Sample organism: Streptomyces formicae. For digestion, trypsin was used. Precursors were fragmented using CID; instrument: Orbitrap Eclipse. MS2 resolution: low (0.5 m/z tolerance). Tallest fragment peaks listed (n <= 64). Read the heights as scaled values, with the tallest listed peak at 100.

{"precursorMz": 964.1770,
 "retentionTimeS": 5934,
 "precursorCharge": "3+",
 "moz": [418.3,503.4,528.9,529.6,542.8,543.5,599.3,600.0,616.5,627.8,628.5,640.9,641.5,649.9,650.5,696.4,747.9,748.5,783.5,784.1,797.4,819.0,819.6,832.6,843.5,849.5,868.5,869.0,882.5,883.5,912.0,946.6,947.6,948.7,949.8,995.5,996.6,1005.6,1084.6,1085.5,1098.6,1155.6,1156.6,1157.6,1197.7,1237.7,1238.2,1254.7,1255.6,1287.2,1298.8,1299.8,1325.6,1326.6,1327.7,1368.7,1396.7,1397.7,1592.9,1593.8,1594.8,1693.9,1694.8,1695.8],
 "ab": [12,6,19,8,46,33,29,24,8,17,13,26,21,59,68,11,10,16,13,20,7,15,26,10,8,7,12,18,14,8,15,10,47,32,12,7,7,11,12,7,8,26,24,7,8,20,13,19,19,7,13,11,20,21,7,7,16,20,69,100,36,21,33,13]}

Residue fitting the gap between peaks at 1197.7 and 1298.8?
Subtraction gives 101.1, which matches the residue mass of threonine (T) (101.0).

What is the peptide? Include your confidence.
(+304.21)-VVLSEDHLTPVAAVC(+57.02)LWYDVGSR
Reliability: 99%

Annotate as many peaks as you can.
y4: 418.3
b2: 503.4
b7++: 542.8
b8++: 599.3
b3: 616.5
y10++: 627.8
b9++: 649.9
y6: 696.4
b11++: 747.9
b12++: 783.5
b13++: 819.0
b5: 832.6
b14++: 868.5
y7: 882.5
y7 isotope: 883.5
b6: 947.6
y8: 995.5
b7: 1084.6
b7 isotope: 1085.5
b17++: 1098.6
y9: 1155.6
y9 isotope: 1156.6
b8: 1197.7
y10: 1254.7
y10 isotope: 1255.6
b20++: 1287.2
b9: 1298.8
b9 isotope: 1299.8
y11: 1325.6
y11 isotope: 1326.6
y12: 1396.7
y14: 1592.9
y15: 1693.9

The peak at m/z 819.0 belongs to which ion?
Peak m/z 819.0 -> b13++: the first 13 residues (VVLSEDHLTPVAA), charge 2+.

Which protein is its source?
Zinc protease (KY5_5973, A0A291QH06), residues 29 to 51 (shared; other genes: 1).

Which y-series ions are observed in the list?
y4, y6, y7, y8, y9, y10, y11, y12, y14 and y15.

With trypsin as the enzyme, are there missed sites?
No, none.